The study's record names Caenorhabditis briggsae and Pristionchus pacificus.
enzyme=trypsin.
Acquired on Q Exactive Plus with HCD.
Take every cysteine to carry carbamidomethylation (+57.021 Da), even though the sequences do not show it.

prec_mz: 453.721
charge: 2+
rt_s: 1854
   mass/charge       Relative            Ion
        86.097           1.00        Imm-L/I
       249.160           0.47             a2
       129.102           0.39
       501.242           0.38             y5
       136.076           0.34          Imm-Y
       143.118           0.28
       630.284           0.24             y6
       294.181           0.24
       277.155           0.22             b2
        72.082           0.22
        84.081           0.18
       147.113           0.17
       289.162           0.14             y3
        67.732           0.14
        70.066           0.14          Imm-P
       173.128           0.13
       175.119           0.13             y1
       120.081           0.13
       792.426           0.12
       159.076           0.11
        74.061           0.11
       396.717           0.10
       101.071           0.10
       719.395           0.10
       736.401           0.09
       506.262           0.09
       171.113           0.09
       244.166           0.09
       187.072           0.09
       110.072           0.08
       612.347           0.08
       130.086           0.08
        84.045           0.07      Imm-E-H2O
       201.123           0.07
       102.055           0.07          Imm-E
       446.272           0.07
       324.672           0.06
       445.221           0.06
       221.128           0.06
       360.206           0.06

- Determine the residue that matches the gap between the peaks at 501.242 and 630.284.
  The gap amounts to 129.042; the matching residue is glutamate (E) at residue mass 129.043.

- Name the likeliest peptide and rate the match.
  LYEPDGGR - 0.95

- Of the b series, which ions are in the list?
  b2.

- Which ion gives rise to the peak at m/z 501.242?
  The peak at m/z 501.242 belongs to y5, i.e. the last 5 residues (PDGGR), charge 1+.

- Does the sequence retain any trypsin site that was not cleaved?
  No site was missed.